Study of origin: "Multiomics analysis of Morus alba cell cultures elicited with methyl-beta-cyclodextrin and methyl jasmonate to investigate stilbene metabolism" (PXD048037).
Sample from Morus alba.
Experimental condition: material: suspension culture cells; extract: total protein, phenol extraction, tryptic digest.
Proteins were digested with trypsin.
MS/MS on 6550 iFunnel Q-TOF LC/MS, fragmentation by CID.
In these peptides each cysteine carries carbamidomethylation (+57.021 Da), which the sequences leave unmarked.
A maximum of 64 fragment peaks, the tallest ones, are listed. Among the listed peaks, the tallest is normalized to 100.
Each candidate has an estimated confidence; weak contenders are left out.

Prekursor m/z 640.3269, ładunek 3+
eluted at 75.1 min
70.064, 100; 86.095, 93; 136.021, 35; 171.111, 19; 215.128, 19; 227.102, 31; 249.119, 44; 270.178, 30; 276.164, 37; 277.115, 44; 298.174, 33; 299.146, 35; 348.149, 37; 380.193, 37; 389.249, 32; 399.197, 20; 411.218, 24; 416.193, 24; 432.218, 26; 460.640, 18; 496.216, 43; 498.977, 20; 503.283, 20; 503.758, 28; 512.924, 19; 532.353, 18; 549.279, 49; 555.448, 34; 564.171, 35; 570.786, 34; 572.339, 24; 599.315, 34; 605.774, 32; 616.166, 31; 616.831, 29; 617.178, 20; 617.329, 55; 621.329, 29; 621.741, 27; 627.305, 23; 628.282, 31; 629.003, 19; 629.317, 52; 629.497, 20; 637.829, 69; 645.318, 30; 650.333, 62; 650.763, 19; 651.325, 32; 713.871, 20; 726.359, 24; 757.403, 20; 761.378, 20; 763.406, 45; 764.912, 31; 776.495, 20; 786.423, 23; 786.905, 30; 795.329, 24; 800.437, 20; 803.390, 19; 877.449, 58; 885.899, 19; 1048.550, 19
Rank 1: EFAPSIPEK(+43.01)NITCLTR [90%]
PTMs: carbamylation on K9
Chemical formula: C83H135N23O27S
Calculated monoisotopic mass: 1917.9618 Da
Precursor mass error: -1.5 ppm
Share of listed intensity explained: 44%
Backbone bonds with an ion: 10 of 15
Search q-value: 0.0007
Neutral mass: 1917.959 Da
Explained peaks: 70.064 is imm. P, 86.095 is imm. L/I, 249.119 is a2, 276.164 is y2, 277.115 is b2, 298.174 is int(PSI), 348.149 is b3, 389.249 is y3, 549.279 is y4, 617.329 is a6, 627.305 is b6-H2O, 629.317 is y10-NH3 2+, 637.829 is y10 2+, 645.318 is b6, 650.333 is y5, 763.406 is y6, 786.423 is y13 2+, 877.449 is y7, 1048.550 is y8